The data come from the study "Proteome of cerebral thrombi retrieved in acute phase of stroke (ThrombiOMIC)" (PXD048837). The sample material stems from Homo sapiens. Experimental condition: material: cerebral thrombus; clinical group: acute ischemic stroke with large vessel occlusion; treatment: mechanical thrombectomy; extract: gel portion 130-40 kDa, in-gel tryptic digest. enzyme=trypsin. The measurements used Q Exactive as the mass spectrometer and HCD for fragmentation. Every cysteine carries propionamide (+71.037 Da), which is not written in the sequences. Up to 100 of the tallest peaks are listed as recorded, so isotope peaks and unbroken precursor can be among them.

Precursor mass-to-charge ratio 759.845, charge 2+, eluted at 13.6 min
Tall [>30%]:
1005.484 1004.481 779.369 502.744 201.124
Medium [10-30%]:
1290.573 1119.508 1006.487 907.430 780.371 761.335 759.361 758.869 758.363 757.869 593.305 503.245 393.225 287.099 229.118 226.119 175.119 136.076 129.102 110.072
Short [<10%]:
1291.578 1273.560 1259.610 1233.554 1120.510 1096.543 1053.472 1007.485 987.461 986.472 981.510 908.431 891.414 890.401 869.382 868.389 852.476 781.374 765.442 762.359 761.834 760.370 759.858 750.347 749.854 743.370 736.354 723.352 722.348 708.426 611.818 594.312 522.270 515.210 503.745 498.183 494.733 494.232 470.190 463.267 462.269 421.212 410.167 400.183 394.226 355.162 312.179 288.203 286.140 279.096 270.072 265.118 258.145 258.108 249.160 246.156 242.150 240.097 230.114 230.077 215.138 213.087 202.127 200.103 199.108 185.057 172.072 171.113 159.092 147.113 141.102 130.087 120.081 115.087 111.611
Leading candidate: DIGNDPQGEAEFAR
Probability: 0.99
Could also be: -
Mods: none | Molecular formula: C63H95N19O25 | Calculated monoisotopic mass: 1517.6746 Da | Explained intensity: 68% | Cleavages seen: 12 of 13 | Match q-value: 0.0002 | From protein: Alpha-actinin-1 (ACTN1, P12814) | Residues: 781-794 | Protein's organism: Homo sapiens | Precursor neutral mass: 1517.675 Da | Peptide ends: one end was not made by the enzyme | Order not shown by the fragments: D1-I2
Fragment assignments: y9 = 1004.481, a2 = 201.124, y9 13C = 1005.484, y7 = 779.369, y9++ = 502.744, y1 = 175.119, b2 = 229.118, y5 = 593.305, y7 13C = 780.371, y9++ 13C = 503.245, internal GND = 287.099, y9 13C2 = 1006.487, internal PQ = 226.119, y3 = 393.225, y8 = 907.430, y12 = 1290.573, y10 = 1119.508, y4 = 522.270, y9-NH3++ = 494.232, b3 = 286.140, y6 = 722.348, b5 = 515.210, a2 13C = 202.127, y8-NH3 = 890.401, y12 13C = 1291.578, y8 13C = 908.431, internal GN = 172.072, y2 = 246.156, y5 13C = 594.312, internal GEA = 258.108, y10 13C = 1120.510, b4 = 400.183, y9-NH3 = 987.461, F immonium = 120.081, b5-NH3 = 498.183, y9++ 13C2 = 503.745, internal IG = 171.113, y7 13C2 = 781.374, y9-NH3++ 13C = 494.733, y9-H2O = 986.472, a3 = 258.145, y3 13C = 394.226, y11 = 1233.554, internal DP = 213.087, internal ND = 230.077, internal GEA-H2O = 240.097, y6 13C = 723.352, y9 13C3 = 1007.485